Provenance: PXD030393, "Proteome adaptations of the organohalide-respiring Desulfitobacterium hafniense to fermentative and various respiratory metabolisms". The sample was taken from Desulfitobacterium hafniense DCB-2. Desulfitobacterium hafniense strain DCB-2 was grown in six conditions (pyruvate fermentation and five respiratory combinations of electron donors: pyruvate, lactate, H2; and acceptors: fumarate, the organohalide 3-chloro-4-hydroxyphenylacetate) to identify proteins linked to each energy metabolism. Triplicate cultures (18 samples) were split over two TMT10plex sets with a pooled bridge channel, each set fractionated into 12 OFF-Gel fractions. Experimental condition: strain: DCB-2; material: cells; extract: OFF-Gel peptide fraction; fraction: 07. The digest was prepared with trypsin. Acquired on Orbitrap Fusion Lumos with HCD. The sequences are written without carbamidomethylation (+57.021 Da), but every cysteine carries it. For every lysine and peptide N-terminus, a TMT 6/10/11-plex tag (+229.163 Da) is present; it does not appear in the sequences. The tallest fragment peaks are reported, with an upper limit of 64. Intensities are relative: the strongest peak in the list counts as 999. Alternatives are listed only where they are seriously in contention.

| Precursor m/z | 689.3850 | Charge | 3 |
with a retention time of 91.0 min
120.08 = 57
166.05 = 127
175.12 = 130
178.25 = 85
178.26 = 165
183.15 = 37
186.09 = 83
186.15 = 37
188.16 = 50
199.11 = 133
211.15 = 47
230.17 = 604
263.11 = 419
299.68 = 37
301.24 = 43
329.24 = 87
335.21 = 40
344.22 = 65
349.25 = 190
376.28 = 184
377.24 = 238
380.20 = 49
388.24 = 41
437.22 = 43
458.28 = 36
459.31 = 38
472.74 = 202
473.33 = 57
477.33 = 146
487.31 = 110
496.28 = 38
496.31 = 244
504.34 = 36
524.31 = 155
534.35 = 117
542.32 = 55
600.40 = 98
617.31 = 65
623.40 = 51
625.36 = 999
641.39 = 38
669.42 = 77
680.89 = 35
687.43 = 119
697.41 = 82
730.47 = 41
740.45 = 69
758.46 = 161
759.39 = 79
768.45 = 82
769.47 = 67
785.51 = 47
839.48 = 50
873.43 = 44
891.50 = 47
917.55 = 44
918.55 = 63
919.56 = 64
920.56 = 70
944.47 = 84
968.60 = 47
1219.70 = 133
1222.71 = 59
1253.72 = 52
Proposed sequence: SANDAANALAVAAYGTK (0.99)
Chemical formula: C84[13C]8H150N22[15N]2O29 | Monoisotopic mass: 2065.1210 Da | Precursor mass error: +5.9 ppm | Bond coverage: 11 of 16 | Taxon: Desulfitobacterium hafniense | Observed mass: 2065.133 Da | Order taken from the database: S1-A2, N3-D4, L9-V11
Fragment assignments: whole tag (230.17), y1 (376.28), b2 (388.24), y2-18 (459.31), y2 (477.33), y3 (534.35), b4 (617.31), y12-18^2+ (680.89), y4 (697.41), b6 (759.39), y5 (768.45), y6 (839.48), b7 (873.43), b8 (944.47)